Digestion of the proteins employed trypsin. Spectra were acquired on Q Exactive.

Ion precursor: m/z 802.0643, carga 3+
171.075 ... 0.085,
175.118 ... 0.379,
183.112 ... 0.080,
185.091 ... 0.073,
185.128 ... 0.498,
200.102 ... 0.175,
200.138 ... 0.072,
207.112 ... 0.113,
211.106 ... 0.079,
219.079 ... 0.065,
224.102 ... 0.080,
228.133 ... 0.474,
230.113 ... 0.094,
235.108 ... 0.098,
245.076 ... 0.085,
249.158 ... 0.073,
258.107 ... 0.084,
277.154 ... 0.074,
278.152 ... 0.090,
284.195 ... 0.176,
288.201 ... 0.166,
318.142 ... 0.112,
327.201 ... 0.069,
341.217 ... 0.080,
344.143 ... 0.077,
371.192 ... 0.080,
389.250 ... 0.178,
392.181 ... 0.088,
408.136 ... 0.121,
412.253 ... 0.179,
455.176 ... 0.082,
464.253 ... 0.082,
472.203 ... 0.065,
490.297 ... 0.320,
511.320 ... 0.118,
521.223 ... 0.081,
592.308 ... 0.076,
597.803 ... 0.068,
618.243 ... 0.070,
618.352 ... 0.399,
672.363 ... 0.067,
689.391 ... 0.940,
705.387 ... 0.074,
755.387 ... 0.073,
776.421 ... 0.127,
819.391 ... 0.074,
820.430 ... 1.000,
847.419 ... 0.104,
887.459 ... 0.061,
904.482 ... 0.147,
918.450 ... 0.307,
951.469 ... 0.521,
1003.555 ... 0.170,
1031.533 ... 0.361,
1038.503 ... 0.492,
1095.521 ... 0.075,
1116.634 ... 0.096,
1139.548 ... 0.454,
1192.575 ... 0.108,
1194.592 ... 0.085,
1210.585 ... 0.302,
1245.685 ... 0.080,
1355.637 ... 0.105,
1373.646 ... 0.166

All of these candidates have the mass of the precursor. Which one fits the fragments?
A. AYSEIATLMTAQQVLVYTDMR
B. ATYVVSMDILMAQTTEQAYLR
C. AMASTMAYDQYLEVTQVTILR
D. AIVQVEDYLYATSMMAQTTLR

D, sequence AIVQVEDYLYATSMMAQTTLR. How many b and y ions does each candidate match? 2 for A, 2 for B, 2 for C and 20 for D.

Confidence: confident, 99%
Peak labels:
m/z 175.118: y1
m/z 185.128: b2
m/z 200.102: internal AQ
m/z 200.138: internal VQ-CO
m/z 207.112: internal YA-CO
m/z 219.079: internal SM
m/z 228.133: internal VQ
m/z 230.113: internal QT
m/z 235.108: internal YA
m/z 245.076: internal ED
m/z 249.158: internal YL-CO
m/z 277.154: internal YL
m/z 284.195: b3
m/z 288.201: y2
m/z 327.201: internal VQV
m/z 341.217: internal IVQ
m/z 344.143: internal VED
m/z 389.250: y3
m/z 392.181: internal DYL
m/z 408.136: internal EDY
m/z 412.253: b4
m/z 472.203: internal QVED
m/z 490.297: y4
m/z 511.320: b5
m/z 521.223: internal EDYL
m/z 618.352: y5
m/z 672.363: y6-NH3
m/z 689.391: y6
m/z 755.387: b7
m/z 820.430: y7
m/z 918.450: b8
m/z 951.469: y8
m/z 1031.533: b9
m/z 1038.503: y9
m/z 1139.548: y10
m/z 1192.575: y11-H2O
m/z 1194.592: b10
m/z 1210.585: y11
m/z 1355.637: y12-H2O
m/z 1373.646: y12